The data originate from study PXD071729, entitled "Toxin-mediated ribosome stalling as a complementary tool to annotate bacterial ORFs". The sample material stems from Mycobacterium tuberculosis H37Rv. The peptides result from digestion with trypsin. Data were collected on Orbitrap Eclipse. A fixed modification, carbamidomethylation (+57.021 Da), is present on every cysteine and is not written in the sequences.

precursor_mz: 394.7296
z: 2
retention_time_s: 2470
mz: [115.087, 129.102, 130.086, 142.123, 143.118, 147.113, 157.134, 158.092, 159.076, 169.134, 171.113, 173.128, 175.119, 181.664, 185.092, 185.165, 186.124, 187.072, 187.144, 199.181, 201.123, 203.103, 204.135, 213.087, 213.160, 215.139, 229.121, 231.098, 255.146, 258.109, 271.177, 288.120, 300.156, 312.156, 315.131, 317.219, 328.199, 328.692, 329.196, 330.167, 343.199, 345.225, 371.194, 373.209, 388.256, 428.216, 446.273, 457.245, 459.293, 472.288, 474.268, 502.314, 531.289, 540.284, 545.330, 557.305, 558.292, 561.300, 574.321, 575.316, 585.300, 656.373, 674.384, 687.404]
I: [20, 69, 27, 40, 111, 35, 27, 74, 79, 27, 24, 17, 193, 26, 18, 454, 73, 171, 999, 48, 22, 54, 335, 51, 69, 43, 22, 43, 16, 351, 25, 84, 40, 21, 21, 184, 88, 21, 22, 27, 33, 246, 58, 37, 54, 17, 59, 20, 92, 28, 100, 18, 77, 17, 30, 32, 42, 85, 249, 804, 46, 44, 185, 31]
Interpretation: TLDAAIGK
Est. probability: 99%
Modified residues: none
Elemental formula: C34H61N9O12
Intensity explained: 42%
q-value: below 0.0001
Neutral mass: 787.445 Da
Stretches of unproven order: none
Fragment ions:
129.10  y1-H2O
130.09  y1-NH3
147.11  y1
186.12  y2-H2O
187.14  a2
204.14  y2
215.14  b2
258.11  internal DAA
300.16  internal LDA
312.16  b3-H2O
317.22  y3
330.17  b3
371.19  internal LDAA
388.26  y4
459.29  y5
574.32  y6
687.40  y7